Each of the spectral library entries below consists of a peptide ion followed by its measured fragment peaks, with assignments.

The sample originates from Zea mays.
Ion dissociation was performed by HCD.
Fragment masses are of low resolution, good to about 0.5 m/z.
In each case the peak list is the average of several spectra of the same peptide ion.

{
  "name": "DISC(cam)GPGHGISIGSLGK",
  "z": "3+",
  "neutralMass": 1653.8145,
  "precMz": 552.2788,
  "peaks": {"129.5": 9,"141.2": 8,"147.2": [6, "y1"],"156.2": 8,"157.1": 3,"173.2": 3,"183.2": 6,"184.2": 3,"185.2": 4,"186.2": [5, "y2-18"],"187.2": 3,"200.4": 3,"201.2": [100, "a2"],"202.2": 6,"204.2": [15, "y2"],"213.1": 3,"214.1": 3,"229.2": [13, "b2"],"230.1": 3,"248.1": 3,"272.2": 3,"316.2": [2, "b3"],"317.3": [6, "y3"],"349.2": 3,"369.4": 5,"370.3": 5,"404.3": [3, "y4"],"441.2": [3, "b9^2"],"461.4": [11, "y5"],"462.4": [2, "y5 M+1"],"484.9": [9, "y10^2"],"546.6": 2,"562.0": [15, "y12^2"],"568.4": 4,"573.0": 3,"574.4": [5, "y6"],"578.3": 2,"581.5": 4,"590.6": [33, "y13^2"],"596.4": 6,"653.4": 3,"661.6": [17, "y7 or y14-18^2"],"662.4": 4,"670.6": [11, "y14^2"],"687.6": 3,"696.1": 3,"705.1": [9, "y15-18^2"],"714.1": [64, "y15^2"],"738.4": 3,"761.4": 3,"762.5": 3,"766.5": 7,"774.6": [4, "y8"],"819.5": 3,"831.6": [16, "y9"],"832.6": [5, "y9 M+1"],"968.6": [5, "y10"],"1025.7": [4, "y11"],"1092.6": 3,"1110.6": 3,"1122.7": [3, "y12"],"1179.7": [5, "y13"],"1205.6": 2,"1223.6": 3}
}
Confidence in the match: confident, 99%

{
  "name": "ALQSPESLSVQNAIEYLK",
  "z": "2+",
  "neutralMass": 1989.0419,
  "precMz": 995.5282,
  "peaks": {"129.3": 46,"130.1": 21,"136.0": [35, "imm. Y"],"147.2": [27, "y1"],"157.1": [53, "a2"],"159.1": 58,"171.1": 28,"175.2": 38,"183.2": 24,"185.2": [41, "b2"],"198.1": 24,"199.1": 49,"201.2": 24,"216.2": 39,"227.2": 31,"229.2": 23,"242.2": [20, "y2-18"],"260.3": [25, "y2"],"296.2": [28, "b3-17"],"313.2": [47, "b3"],"314.3": 50,"341.2": 23,"342.2": 22,"355.3": 23,"357.2": 41,"359.2": 42,"382.3": [24, "b4-18"],"400.3": [26, "b4"],"401.2": 21,"423.3": [32, "y3"],"529.4": 26,"534.3": [26, "y4-18"],"539.5": [20, "y9^2"],"552.4": [39, "y4"],"655.5": 24,"665.6": [31, "y5"],"736.5": [26, "y6"],"761.6": 23,"795.8": 33,"850.5": [40, "y7"],"880.5": 73,"881.5": 57,"894.8": [28, "y16-18^2"],"904.6": 21,"905.6": 34,"961.6": [35, "y8-17"],"978.6": [56, "y8"],"1019.7": 21,"1077.7": [27, "y9"],"1132.7": 21,"1148.7": 56,"1149.6": 43,"1150.7": 22,"1164.8": [100, "y10"],"1165.7": [33, "y10 M+1"],"1224.7": 22,"1277.8": [31, "y11"],"1308.7": [23, "b13-17"],"1364.8": [50, "y12"],"1365.8": [28, "y12 M+1"],"1591.0": [92, "y14"],"1591.9": [41, "y14 M+1"],"1678.0": [40, "y15"],"1679.0": [21, "y15 M+1"]}
}
Confidence in the match: confident, 99%

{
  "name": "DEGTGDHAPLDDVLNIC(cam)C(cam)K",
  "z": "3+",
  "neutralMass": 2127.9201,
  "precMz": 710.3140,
  "peaks": {"181.2": 19,"187.2": 9,"199.2": 11,"200.2": 15,"214.2": 11,"217.2": [49, "a2"],"228.2": 15,"243.2": 12,"245.2": [34, "b2"],"302.2": [10, "b3"],"307.3": [38, "y2"],"314.3": 17,"325.3": 10,"342.3": 21,"381.3": 9,"396.3": 11,"404.3": [13, "y6^2"],"413.3": 17,"441.3": 14,"450.3": 11,"467.3": [73, "y3"],"468.2": [19, "y3 M+1"],"505.4": 22,"539.4": 26,"580.3": [41, "y4"],"581.3": [11, "y4 M+1"],"595.1": 13,"603.5": [20, "b12-18^2"],"612.3": [17, "b12^2"],"612.9": 10,"618.5": 29,"677.4": [17, "y5-17"],"694.4": [99, "y5"],"695.4": [27, "y5 M+1"],"712.4": [14, "b7"],"731.6": 32,"755.4": [11, "a8"],"765.4": [12, "b8-18"],"783.4": [45, "b8"],"784.4": [13, "b8 M+1"],"807.5": [88, "y6"],"808.5": [29, "y6 M+1"],"821.5": 9,"864.5": 11,"894.6": 100,"895.6": 28,"906.6": [11, "y7"],"943.2": [19, "y17^2"],"979.5": 23,"993.5": [12, "b10"],"1007.7": [59, "y18^2"],"1008.7": 18,"1021.6": [12, "y8"],"1078.7": 49,"1079.7": 20,"1108.6": [14, "b11"],"1136.6": [10, "y9"],"1205.6": [11, "b12-18"],"1206.7": 21,"1223.6": [76, "b12"],"1224.6": [33, "b12 M+1"],"1322.6": [27, "b13"],"1323.6": [13, "b13 M+1"],"1346.7": [19, "y11"]}
}
Confidence in the match: confident, 99%